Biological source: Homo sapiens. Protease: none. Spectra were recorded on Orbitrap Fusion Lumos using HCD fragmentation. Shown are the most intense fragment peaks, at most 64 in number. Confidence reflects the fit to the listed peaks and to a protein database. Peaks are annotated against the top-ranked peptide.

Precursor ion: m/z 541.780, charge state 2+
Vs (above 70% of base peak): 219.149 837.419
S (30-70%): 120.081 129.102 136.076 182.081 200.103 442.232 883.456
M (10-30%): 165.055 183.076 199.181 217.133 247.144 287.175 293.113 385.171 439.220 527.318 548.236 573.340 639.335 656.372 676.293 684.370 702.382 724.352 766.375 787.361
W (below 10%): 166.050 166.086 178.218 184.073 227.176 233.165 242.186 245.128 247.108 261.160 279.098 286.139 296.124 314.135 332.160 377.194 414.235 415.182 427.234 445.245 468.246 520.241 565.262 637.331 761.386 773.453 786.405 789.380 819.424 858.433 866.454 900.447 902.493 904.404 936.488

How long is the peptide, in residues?
A total of 9 residues.

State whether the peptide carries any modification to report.
None.

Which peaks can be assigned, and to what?
* 182.081 = y1 +Y
* 439.220 = y3 +KE
* 639.335 = y5 +SL
* 786.405 = y6 +F
* 883.456 = y7 +P
* 442.232 = y7²⁺
* 200.103 = b2 +AQ
* 293.113 = y2-H2O
* 183.076 = b2-NH3
* 332.160 = int(PFS)
* 445.245 = int(PFSL)
* 573.340 = int(PFSLK)
* 702.382 = int(PFSLKE)
* 120.081 = immonium F
* 136.076 = immonium Y

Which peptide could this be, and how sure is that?
1) AQPFSLKEY (prob. 99%)

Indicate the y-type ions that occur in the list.
y1, y3, y5, y6 and y7.